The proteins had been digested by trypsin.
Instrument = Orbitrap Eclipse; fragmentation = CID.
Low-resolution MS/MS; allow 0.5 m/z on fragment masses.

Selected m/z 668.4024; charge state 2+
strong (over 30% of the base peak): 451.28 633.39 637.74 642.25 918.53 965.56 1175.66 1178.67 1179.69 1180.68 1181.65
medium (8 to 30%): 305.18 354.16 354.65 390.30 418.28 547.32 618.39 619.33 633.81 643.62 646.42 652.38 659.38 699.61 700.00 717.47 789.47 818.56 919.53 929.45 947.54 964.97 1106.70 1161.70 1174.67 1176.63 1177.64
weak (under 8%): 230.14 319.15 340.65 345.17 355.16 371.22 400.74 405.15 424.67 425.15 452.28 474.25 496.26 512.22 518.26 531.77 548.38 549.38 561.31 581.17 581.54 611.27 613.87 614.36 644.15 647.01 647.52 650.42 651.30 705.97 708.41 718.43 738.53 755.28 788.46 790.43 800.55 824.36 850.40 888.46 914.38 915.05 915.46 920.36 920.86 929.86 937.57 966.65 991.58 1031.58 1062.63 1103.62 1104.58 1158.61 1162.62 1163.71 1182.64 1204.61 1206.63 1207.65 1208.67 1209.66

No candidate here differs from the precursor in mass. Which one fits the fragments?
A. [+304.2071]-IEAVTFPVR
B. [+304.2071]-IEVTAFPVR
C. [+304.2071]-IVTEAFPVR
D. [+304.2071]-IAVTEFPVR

The answer is A, [+304.2071]-IEAVTFPVR.

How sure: confident
Peak identities:
| m/z | ion |
|---|---|
| 918.53 | y8 |
| 965.56 | b6 |
| 418.28 | b1 |
| 547.32 | b2 |
| 789.47 | y7 |
| 1161.70 | b8 |
| 947.54 | b6-H2O |
| 818.56 | b5 |
| 659.38 | prec-H2O²⁺ |
| 354.16 | y3-NH3 |
| 390.30 | a1 |
| 717.47 | b4 |
| 618.39 | b3 |
| 619.33 | y5 |
| 919.53 | y8 iso1 |
| 371.22 | y3 |
| 800.55 | b5-H2O |
| 518.26 | y4 |
| 548.38 | b2 iso1 |
| 1162.62 | b8 iso1 |
| 790.43 | y7 iso1 |
| 1062.63 | b7 |
| 966.65 | b6 iso1 |
| 937.57 | a6 |